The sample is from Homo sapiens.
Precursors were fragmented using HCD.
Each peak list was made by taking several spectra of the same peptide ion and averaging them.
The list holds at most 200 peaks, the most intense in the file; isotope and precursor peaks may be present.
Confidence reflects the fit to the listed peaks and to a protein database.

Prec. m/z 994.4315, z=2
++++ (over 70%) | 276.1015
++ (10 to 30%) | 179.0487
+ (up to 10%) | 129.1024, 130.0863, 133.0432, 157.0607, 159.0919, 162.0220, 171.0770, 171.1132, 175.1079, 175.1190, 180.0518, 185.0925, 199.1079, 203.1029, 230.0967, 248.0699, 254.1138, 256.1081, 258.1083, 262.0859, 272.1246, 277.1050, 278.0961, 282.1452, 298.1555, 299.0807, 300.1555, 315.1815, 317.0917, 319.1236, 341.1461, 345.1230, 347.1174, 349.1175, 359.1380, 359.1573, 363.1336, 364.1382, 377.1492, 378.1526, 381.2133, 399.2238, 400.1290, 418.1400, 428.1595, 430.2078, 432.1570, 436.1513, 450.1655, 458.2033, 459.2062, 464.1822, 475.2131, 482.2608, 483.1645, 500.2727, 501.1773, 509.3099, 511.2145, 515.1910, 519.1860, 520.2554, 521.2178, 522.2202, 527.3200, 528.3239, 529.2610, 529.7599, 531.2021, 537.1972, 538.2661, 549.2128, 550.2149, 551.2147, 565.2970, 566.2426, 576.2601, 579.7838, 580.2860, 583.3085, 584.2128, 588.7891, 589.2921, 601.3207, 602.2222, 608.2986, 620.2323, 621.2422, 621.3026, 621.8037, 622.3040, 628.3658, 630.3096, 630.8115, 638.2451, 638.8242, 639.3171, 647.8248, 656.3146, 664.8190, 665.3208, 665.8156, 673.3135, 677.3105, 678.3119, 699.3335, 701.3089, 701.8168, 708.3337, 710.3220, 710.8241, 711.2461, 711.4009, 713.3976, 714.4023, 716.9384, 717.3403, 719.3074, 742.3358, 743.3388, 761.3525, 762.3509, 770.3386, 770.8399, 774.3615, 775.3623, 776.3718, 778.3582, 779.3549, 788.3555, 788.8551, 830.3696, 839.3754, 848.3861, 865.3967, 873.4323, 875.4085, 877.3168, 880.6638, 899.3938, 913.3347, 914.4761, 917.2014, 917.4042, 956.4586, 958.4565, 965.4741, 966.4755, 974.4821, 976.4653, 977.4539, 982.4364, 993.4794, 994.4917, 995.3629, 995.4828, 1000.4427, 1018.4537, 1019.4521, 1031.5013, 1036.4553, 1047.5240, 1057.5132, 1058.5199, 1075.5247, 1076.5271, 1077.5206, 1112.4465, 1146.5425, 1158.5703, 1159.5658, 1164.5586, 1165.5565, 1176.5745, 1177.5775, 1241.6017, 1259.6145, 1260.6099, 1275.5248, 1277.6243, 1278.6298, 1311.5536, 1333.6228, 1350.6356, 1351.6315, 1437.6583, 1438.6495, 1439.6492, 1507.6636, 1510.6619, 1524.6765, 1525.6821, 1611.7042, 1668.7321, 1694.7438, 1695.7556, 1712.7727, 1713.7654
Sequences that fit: {"TTC(cam)WKPTTVTTC(cam)SSTPC(cam)": "99%"}
Mods: carbamidomethylation on C3, carbamidomethylation on C12 and carbamidomethylation on C17
Chemical formula: C81H130N22O30S3
Bonds covered: 15 of 16
Order not shown by the fragments: none
Assigned peaks:
179.0487 → y1
276.1015 → y2
377.1492 → y3
464.1822 → y4
711.2461 → y6
913.3347 → y8
1311.5536 → y12
1439.6492 → y13
203.1029 → b2
363.1336 → b3
549.2128 → b4
677.3105 → b5
774.3615 → b6
875.4085 → b7
976.4653 → b8
1075.5247 → b9
538.2661 → b9 2+
1176.5745 → b10
588.7891 → b10 2+
1277.6243 → b11
639.3171 → b11 2+
1437.6583 → b12
1524.6765 → b13
1611.7042 → b14
1712.7727 → b15
359.1380 → y3-H2O
185.0925 → b2-H2O
345.1230 → b3-H2O
531.2021 → b4-H2O
1057.5132 → b9-H2O
529.2610 → b9-H2O 2+
1158.5703 → b10-H2O
579.7838 → b10-H2O 2+
1259.6145 → b11-H2O
630.3096 → b11-H2O 2+
710.3220 → b12-H2O 2+
1507.6636 → b13-NH3
1694.7438 → b15-H2O
175.1079 → a2
521.2178 → a4
1047.5240 → a9
171.1132 → int PT-CO
199.1079 → int PT
248.0699 → int C(cam)S
262.0859 → int TC(cam)
282.1452 → int PTT-H2O
300.1555 → int PTT
315.1815 → int WK
319.1236 → int C(cam)W-CO
347.1174 → int C(cam)W
349.1175 → int TC(cam)S
399.2238 → int PTTV
436.1513 → int TC(cam)SS
450.1655 → int TTC(cam)S
475.2131 → int C(cam)WK
500.2727 → int PTTVT
576.2601 → int TC(cam)WK
601.3207 → int PTTVTT
133.0432 → immonium C(cam)
159.0919 → immonium W
180.0518 → y1 iso1
277.1050 → y2 iso1
364.1382 → b3 iso1
378.1526 → y3 iso1
522.2202 → a4 iso1
529.7599 → b9-H2O 2+ iso1
550.2149 → b4 iso1
551.2147 → b4 iso2
580.2860 → b10-H2O 2+ iso1
630.8115 → b11-H2O 2+ iso1
678.3119 → b5 iso1
710.8241 → b12-H2O 2+ iso1
775.3623 → b6 iso1
977.4539 → b8 iso1
1058.5199 → b9-H2O iso1
1076.5271 → b9 iso1
1077.5206 → b9 iso2
1159.5658 → b10-H2O iso1
1177.5775 → b10 iso1
1260.6099 → b11-H2O iso1
1278.6298 → b11 iso1
1438.6495 → b12 iso1
1525.6821 → b13 iso1
1695.7556 → b15-H2O iso1
1713.7654 → b15 iso1